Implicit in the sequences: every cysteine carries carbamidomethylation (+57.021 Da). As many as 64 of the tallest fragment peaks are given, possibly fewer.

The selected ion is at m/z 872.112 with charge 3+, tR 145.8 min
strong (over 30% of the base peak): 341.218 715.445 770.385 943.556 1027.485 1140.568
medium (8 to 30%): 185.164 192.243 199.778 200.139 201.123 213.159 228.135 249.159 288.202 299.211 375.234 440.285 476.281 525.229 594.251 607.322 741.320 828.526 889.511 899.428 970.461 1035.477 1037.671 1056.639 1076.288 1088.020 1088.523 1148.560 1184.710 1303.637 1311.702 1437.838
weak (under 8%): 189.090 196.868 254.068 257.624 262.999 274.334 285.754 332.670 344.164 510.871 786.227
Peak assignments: 375.23 = y(3) | 476.28 = y(4) | 607.32 = y(5) | 770.39 = y(6) | 899.43 = y(7) | 970.46 = y(8) | 1027.49 = y(9) | 1140.57 = y(10) | 1303.64 = y(11) | 1088.02 = y(19)^2 | 213.16 = b(2) | 341.22 = b(3) | 440.29 = b(4) | 1311.70 = b(12) | 185.16 = a(2) | 200.14 = int VQ-28 | 228.14 = int VQ | 525.23 = int PPNTD | 1088.52 = y(19)^2 iso1
First choice: LVQVPPNTDSFLYLGAEYMTTVR
Reliability: confident
Other candidates: nothing close
PTMs: none | Calculated mass: 2613.3149 Da | Neutral mass: 2613.314 Da
Further peaks fit a co-eluting peptide: TVSNPSVTVEDAVEQIDIGGVTLLR/3 at m/z 871.47, with 201.12 = b(2) | 288.20 = y(2) | 715.45 = y(7) | 828.53 = y(8) | 943.56 = y(9) | 1056.64 = y(10)

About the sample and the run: Organism(s): Sparus aurata. enzyme=trypsin. Tandem mass spectra were obtained on Q Exactive.